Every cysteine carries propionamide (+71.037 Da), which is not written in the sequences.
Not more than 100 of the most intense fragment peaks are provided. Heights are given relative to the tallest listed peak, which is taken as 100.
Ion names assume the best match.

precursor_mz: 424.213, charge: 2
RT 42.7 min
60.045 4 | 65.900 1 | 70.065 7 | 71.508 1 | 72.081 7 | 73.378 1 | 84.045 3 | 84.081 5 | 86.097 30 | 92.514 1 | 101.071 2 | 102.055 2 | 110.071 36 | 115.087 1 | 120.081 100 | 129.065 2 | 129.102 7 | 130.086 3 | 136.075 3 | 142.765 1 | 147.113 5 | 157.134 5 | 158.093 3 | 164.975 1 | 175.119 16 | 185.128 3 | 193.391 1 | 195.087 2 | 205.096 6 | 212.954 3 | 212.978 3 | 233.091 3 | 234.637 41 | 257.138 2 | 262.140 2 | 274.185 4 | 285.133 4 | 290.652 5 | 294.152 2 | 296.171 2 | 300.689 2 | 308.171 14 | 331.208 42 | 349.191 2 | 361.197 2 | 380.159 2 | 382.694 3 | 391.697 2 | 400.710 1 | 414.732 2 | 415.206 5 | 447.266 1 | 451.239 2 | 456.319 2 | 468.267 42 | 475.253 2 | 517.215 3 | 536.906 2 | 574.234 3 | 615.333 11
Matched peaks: y1 +R (175.119), y2 +V (274.185), y3 +G (331.208), y4 +H (468.267), y4^2+ (234.637), y5 +F (615.333), y5^2+ (308.171), b2 +[Formyl]-GF (233.091), b3 +F (380.159), b4 +H (517.215), b5 +G (574.234), y1-NH3 (158.093), y4-NH3 (451.239), a2 (205.096), precursor-H2O^2+ (415.206), int. HG (195.087), int. FH-CO (257.138), int. FH (285.133), int. HGV (294.152), immonium V (72.081), immonium H (110.071), immonium F (120.081)
Interpretation: [Formyl]-GFFHGVR, probability 85%
Modifications: formylation on the N-terminus
Chemical formula: C40H54N12O9
Calculated mass: 846.4137 Da
Intensity explained: 73%
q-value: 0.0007
Taxon: Bos taurus
Neutral mass: 846.411 Da
Order not shown by the fragments: G1-F2

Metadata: In terms of species, the sample is from Bos taurus. Sample conditions: strain: German Holstein; material: kidney cortex and medulla; medium: total mixed ration, 15% crude protein. The protease used was trypsin. Data were collected on Q Exactive HF.